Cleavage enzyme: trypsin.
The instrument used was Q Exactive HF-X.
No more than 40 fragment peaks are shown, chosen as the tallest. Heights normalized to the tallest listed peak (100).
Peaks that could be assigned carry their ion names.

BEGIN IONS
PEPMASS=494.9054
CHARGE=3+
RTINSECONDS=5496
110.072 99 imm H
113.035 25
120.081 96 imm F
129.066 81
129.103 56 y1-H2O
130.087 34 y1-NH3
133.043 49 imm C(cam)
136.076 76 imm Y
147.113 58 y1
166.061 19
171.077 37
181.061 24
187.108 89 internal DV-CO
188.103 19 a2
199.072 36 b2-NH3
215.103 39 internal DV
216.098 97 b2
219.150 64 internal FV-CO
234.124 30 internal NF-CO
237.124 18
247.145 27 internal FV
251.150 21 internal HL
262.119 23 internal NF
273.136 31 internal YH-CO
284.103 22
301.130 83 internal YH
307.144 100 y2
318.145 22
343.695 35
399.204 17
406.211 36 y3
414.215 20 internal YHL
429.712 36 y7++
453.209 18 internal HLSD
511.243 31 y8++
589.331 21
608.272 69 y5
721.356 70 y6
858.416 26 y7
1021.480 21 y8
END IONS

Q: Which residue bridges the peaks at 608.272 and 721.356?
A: Gap 113.084: leucine or isoleucine (L/I), residue mass 113.084.

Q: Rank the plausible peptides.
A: TNFVYHLSDVC(+57.02)K (confident, 99%)

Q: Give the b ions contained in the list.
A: b2.

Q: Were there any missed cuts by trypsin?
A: None.

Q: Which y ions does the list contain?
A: y1, y2, y3, y5, y6, y7 and y8.